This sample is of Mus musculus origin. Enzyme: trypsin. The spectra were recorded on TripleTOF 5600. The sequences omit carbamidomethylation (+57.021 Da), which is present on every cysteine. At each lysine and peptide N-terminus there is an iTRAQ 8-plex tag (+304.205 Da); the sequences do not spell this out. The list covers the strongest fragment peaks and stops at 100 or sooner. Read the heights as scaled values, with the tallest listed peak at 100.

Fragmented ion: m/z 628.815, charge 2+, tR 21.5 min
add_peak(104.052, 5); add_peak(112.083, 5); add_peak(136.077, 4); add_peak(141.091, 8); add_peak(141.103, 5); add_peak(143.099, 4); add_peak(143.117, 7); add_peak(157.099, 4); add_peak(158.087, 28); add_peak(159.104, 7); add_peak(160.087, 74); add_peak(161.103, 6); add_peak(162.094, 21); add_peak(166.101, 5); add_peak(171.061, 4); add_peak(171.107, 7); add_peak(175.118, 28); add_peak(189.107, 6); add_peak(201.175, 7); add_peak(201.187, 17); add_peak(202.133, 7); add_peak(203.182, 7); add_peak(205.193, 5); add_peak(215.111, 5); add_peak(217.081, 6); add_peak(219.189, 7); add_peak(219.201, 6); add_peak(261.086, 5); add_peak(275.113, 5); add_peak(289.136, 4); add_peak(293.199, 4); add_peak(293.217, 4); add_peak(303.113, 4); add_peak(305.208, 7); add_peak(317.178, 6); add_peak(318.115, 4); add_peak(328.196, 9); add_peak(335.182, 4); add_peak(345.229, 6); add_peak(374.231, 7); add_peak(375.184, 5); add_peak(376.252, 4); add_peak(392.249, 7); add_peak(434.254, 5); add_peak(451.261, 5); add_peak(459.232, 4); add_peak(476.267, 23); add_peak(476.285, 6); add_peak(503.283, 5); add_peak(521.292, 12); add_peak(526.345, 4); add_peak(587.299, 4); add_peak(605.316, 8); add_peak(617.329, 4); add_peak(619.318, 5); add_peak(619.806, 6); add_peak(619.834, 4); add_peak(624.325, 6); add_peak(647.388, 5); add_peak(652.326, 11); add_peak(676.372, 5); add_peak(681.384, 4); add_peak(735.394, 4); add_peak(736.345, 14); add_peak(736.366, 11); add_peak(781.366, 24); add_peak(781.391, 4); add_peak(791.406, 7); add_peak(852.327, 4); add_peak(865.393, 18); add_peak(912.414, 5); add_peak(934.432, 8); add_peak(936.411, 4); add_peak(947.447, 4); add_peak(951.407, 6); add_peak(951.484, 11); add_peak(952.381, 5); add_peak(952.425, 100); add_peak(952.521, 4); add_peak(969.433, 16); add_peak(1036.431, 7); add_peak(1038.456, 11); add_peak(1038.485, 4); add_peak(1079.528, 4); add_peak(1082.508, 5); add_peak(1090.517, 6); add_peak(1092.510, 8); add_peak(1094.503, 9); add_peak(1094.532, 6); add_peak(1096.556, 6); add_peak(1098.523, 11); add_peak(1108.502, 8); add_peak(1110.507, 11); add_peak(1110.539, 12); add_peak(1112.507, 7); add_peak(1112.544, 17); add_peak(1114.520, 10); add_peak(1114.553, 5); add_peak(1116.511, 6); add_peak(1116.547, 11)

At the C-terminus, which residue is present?
R, that is, arginine.

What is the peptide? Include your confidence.
1. SEMEMGLR | 0.99

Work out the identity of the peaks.
| m/z | ion |
|---|---|
| 104.05 | immonium M |
| 175.12 | y1 |
| 318.12 | internal EMG |
| 328.20 | y3-17 |
| 345.23 | y3 |
| 392.25 | b1 |
| 459.23 | y4-17 |
| 476.27 | y4 |
| 503.28 | b2-18 |
| 521.29 | b2 |
| 587.30 | y5-18 |
| 605.32 | y5 |
| 619.81 | precursor-18^2 |
| 624.33 | a3 |
| 652.33 | b3 |
| 736.35 | y6 |
| 781.37 | b4 |
| 865.39 | y7 |
| 912.41 | b5 |
| 951.41 | b6-18 |
| 969.43 | b6 |
| 1082.51 | b7 |

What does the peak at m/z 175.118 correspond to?
Ion y1 is the peak at m/z 175.118: the last residue (R), charge 1+.

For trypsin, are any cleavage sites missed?
No.

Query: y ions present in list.
y1, y3, y4, y5, y6 and y7.